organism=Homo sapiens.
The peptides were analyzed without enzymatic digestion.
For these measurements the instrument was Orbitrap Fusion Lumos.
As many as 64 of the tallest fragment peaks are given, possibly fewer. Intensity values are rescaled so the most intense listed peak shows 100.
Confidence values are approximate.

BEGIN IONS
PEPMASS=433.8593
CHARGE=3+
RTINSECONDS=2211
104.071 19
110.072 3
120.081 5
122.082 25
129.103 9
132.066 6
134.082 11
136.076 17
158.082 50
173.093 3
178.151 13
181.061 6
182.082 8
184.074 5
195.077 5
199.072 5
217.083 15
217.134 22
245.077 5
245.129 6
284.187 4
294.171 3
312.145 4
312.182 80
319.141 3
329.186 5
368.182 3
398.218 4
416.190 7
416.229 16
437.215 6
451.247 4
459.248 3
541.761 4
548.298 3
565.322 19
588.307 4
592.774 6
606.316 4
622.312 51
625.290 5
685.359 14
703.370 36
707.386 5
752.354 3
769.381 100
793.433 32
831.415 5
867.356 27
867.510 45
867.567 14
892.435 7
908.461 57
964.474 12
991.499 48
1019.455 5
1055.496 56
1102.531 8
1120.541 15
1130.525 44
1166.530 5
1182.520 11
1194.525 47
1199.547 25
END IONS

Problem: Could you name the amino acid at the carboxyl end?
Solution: It is tyrosine (Y).

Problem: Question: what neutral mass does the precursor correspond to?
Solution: 1298.556 Da, where the mass equals 3 times (m/z − 1.00728).

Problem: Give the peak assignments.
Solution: imm(Y) at 136.076; y1 at 182.082; a2 at 217.083; b2 at 245.077; y4-NH3 at 548.298; y4 at 565.322; y9++ at 592.774; y6 at 793.433; y7 at 908.461; y8-CH4SO at 991.499; y8 at 1055.496; y9-CH4SO at 1120.541; y9-H2O at 1166.530

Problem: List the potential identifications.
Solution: DEM[Oxidation]DLDRRAY (confidence 99%)

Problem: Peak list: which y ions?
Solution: y1, y4, y6, y7, y8 and y9.

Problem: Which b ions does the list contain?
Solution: b2.

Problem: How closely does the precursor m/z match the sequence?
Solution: Against the calculated m/z of 433.8593, the error is 0.0 ppm.